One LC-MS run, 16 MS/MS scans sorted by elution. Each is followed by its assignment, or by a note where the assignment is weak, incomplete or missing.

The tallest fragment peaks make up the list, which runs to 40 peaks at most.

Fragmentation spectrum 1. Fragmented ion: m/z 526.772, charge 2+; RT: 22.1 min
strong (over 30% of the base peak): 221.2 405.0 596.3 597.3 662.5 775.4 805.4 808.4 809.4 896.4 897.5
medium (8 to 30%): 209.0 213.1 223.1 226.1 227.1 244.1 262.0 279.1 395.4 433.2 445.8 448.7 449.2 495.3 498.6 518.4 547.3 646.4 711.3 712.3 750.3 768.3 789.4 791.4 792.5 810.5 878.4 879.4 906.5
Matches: {"GVSYVREDK": 0.99}
Explained peaks:
- 262.0: y2
- 547.3: y4
- 646.4: y5
- 809.4: y6
- 896.4: y7
- 448.7: y7^2+
- 244.1: b3
- 791.4: b7
- 906.5: b8
- 879.4: y7-17
- 226.1: b3-18
- 878.4: y7-18 or a8
- 810.5: y6 isotope
- 897.5: y7 isotope

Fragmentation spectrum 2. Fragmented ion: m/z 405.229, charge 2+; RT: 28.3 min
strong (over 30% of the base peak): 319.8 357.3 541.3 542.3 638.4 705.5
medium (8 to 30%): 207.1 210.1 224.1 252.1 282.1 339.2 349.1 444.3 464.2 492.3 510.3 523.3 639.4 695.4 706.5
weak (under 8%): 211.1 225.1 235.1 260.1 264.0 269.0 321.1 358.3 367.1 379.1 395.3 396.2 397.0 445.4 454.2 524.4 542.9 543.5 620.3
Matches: {"NGPPSPLK": 0.99}
Explained peaks:
- 260.1: y2
- 357.3: y3
- 444.3: y4
- 541.3: y5
- 638.4: y6
- 319.8: y6^2+
- 695.4: y7
- 269.0: b3
- 339.2: y3-18
- 523.3: y5-18
- 620.3: y6-18
- 252.1: b3-17
- 349.1: b4-17
- 358.3: y3 isotope
- 445.4: y4 isotope
- 542.3: y5 isotope
- 639.4: y6 isotope

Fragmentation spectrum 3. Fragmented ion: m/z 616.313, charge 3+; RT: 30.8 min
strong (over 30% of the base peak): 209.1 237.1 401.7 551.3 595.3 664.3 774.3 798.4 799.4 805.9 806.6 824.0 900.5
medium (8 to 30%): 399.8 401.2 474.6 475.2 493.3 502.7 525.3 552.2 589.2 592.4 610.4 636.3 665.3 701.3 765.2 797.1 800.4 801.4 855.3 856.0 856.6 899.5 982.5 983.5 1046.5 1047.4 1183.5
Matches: {"HVGQEIHM[+15.9949]TPSITQPR": 0.99}
Explained peaks:
- 701.3: y6
- 798.4: y7
- 399.8: y7^2+
- 899.5: y8
- 1046.5: y9
- 1183.5: y10
- 592.4: y10^2+
- 805.9: y14^2+
- 855.3: y15^2+
- 237.1: b2
- 551.3: b5
- 664.3: b6
- 401.2: b7^2+
- 474.6: b8^2+
- 525.3: b9^2+
- 209.1: a2
- 610.4: prec-18^3+
- 552.2: b5 isotope
- 665.3: b6 isotope
- 799.4: y7 isotope
- 1047.4: y9 isotope

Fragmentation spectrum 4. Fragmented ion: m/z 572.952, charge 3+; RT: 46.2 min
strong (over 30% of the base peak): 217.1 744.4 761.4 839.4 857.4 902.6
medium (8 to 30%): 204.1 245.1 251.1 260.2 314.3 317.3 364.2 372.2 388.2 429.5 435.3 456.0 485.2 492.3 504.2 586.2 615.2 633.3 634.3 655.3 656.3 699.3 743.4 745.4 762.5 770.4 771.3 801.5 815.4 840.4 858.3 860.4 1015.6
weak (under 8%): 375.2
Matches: {"LHLAGYDSVQEEDLK": 0.99}
Explained peaks:
- 260.2: y2
- 375.2: y3
- 504.2: y4
- 633.3: y5
- 317.3: y5^2+
- 761.4: y6
- 860.4: y7
- 251.1: b2
- 364.2: b3
- 435.3: b4
- 492.3: b5
- 655.3: b6
- 770.4: b7
- 857.4: b8
- 429.5: b8^2+
- 743.4: y6-18
- 744.4: y6-17
- 839.4: b8-18
- 634.3: y5 isotope
- 656.3: b6 isotope
- 745.4: y6-17 isotope
- 762.5: y6 isotope
- 840.4: b8-18 isotope
- 858.3: b8 isotope

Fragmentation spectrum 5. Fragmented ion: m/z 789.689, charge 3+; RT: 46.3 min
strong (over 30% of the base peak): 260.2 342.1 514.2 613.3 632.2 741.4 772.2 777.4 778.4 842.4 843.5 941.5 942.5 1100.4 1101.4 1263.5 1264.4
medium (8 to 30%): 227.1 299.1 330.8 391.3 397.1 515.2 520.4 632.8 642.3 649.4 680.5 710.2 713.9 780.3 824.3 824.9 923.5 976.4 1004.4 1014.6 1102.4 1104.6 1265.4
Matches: no peptide assigned

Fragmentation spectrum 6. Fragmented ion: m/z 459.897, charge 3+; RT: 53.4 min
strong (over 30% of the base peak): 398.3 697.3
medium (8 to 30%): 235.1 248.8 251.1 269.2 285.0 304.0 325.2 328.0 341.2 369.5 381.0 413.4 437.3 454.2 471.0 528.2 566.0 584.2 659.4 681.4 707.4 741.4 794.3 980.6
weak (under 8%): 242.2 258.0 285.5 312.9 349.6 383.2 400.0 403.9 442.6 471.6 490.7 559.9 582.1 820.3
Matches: {"IFHPSDPLSDLH": 0.99}
Explained peaks:
- 269.2: y2
- 471.0: y4
- 584.2: y5
- 681.4: y6
- 341.2: y6^2+
- 442.6: y8^2+
- 980.6: y9
- 490.7: y9^2+
- 398.3: b3
- 582.1: b5
- 697.3: b6
- 349.6: b6^2+
- 794.3: b7
- 251.1: y2-18

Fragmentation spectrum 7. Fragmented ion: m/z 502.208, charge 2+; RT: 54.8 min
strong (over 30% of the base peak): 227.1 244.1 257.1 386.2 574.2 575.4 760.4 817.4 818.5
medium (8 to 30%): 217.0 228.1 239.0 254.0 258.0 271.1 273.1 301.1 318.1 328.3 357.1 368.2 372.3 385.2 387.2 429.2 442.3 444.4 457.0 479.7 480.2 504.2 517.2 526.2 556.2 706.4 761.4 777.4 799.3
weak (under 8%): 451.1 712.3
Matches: {"WGWGMETH": 0.99}
Explained peaks:
- 257.1: y2
- 386.2: y3
- 517.2: y4
- 574.2: y5
- 760.4: y6
- 817.4: y7
- 244.1: b2
- 368.2: y3-18
- 556.2: y5-18
- 799.3: y7-18
- 387.2: y3 isotope
- 575.4: y5 isotope
- 761.4: y6 isotope

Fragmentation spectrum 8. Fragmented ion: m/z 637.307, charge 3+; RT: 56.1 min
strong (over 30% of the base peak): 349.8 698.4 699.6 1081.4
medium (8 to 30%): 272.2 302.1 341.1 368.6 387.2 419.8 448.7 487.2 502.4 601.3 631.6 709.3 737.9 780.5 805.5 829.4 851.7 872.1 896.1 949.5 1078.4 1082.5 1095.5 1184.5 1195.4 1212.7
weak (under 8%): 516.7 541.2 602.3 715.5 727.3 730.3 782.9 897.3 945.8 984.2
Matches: {"DADGVHVGQSDMPVDLVR": 0.90}
Explained peaks:
- 387.2: y3
- 502.4: y4
- 601.3: y5
- 698.4: y6
- 349.8: y6^2+
- 829.4: y7
- 516.7: y9^2+
- 727.3: y13^2+
- 302.1: b3
- 1081.4: b11
- 541.2: b11^2+
- 341.1: b4-18
- 1195.4: b12-17
- 631.6: prec-18^3+
- 602.3: y5 isotope
- 1082.5: b11 isotope

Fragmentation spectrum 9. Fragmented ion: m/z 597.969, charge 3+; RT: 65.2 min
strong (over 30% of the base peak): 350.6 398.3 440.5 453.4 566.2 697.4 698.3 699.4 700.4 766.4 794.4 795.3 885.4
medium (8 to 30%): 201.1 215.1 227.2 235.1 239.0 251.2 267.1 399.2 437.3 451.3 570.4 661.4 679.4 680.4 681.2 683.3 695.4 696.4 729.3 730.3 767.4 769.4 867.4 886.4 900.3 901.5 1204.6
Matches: {"IFHPSDPLSDLHLEAT": 0.99}
Explained peaks:
- 570.4: y5
- 683.3: y6
- 885.4: y8
- 766.4: y14^2+
- 398.3: b3
- 697.4: b6
- 794.4: b7
- 680.4: b12^2+
- 679.4: b6-18
- 1204.6: b11-18
- 399.2: b3 isotope
- 698.3: b6 isotope
- 886.4: y8 isotope

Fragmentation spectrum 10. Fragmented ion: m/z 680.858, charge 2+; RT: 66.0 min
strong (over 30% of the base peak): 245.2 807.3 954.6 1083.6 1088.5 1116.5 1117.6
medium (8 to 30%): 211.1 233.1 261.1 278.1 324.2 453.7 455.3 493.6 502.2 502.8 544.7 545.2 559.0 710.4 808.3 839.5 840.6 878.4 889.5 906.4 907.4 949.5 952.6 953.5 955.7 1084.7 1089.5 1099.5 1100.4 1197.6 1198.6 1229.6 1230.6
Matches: {"YNEDERVPLLL": 0.99}
Explained peaks:
- 245.2: y2
- 455.3: y4
- 710.4: y6
- 839.5: y7
- 954.6: y8
- 1083.6: y9
- 1197.6: y10
- 278.1: b2
- 807.3: b6
- 906.4: b7
- 453.7: b7^2+
- 502.2: b8^2+
- 1116.5: b9
- 1229.6: b10
- 261.1: b2-17
- 1099.5: b9-17
- 1088.5: a9
- 808.3: b6 isotope
- 840.6: y7 isotope
- 907.4: b7 isotope
- 955.7: y8 isotope
- 1084.7: y9 isotope
- 1100.4: b9-17 isotope
- 1117.6: b9 isotope
- 1198.6: y10 isotope
- 1230.6: b10 isotope

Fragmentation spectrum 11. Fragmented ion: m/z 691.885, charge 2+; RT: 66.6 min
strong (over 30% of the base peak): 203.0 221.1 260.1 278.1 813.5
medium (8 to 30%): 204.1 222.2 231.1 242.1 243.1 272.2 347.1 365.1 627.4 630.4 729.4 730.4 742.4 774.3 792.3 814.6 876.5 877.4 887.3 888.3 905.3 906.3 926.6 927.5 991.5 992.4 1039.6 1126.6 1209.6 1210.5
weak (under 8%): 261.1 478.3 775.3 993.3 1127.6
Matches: {"ANASLLADELLPR": 0.90}
Explained peaks:
- 272.2: y2
- 627.4: y5
- 742.4: y6
- 813.5: y7
- 926.6: y8
- 1039.6: y9
- 1126.6: y10
- 814.6: y7 isotope
- 927.5: y8 isotope
- 1127.6: y10 isotope

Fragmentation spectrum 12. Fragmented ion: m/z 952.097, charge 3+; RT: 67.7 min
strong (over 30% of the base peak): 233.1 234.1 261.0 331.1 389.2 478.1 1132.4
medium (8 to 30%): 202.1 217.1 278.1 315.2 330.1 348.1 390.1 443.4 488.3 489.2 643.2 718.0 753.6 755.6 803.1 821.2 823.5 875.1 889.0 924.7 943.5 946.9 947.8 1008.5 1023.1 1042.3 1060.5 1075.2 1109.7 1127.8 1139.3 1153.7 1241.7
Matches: unidentified

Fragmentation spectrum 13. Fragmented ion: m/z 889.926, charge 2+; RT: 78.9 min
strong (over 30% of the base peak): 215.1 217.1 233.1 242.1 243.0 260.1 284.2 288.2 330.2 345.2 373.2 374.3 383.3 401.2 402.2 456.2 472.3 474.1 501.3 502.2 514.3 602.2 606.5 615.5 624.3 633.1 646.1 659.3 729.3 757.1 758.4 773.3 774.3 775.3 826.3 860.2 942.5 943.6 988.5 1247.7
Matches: {"DSGLQTGDPAGFTLADTL": 0.99}
Explained peaks:
- 233.1: y2
- 260.1: b3
- 373.2: b4
- 501.3: b5
- 602.2: b6
- 659.3: b7
- 774.3: b8
- 942.5: b10
- 1247.7: b13
- 242.1: b3-18
- 345.2: a4
- 775.3: b8 isotope

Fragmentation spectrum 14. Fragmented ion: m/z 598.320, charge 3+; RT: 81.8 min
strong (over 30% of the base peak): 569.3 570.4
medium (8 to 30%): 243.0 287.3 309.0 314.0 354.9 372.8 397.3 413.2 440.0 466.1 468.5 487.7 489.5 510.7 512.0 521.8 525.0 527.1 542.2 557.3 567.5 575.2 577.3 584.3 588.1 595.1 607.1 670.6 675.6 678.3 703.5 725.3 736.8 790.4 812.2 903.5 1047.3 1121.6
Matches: {"TVKQLEASGKPESFSGK": 0.80}
Explained peaks:
- 521.8: b10^2+
- 678.3: b13^2+
- 1121.6: b11-18
- 570.4: b5 or b11^2+

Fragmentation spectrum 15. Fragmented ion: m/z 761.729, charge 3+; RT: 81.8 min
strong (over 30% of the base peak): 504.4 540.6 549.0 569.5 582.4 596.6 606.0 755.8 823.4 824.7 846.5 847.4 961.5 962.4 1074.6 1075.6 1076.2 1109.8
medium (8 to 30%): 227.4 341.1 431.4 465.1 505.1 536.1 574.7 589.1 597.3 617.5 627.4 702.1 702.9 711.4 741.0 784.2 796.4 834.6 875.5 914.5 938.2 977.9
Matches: {"IITHPNFNGNTLDNDIMLIK": 0.90}
Explained peaks:
- 504.4: y4
- 617.5: y5
- 846.5: y7
- 961.5: y8
- 1074.6: y9
- 823.4: b7
- 755.8: prec-18^3+

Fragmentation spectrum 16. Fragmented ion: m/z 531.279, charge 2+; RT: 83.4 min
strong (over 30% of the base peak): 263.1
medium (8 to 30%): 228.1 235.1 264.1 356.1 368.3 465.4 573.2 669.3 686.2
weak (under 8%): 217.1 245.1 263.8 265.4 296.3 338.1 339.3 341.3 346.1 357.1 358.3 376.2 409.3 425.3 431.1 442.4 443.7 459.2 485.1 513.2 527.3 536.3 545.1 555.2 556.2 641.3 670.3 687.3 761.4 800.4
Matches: {"TDELNLIPF": 0.99}
Explained peaks:
- 263.1: y2
- 376.2: y3
- 217.1: b2
- 346.1: b3
- 459.2: b4
- 573.2: b5
- 686.2: b6
- 245.1: y2-18
- 555.2: b5-18
- 669.3: b6-17
- 687.3: b6 isotope

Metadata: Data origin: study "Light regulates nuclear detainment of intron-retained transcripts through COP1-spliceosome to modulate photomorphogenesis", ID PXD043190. Sample source (organism): Arabidopsis thaliana. Recorded for this sample: genotype: DCS5 overexpression (YFP tag); treatment: immunoprecipitation bait DCS5 (YFP tag). Cleavage enzyme: trypsin. Acquisition details: instrument Orbitrap Fusion, fragmentation HCD. Fragment tolerance: 0.5 m/z.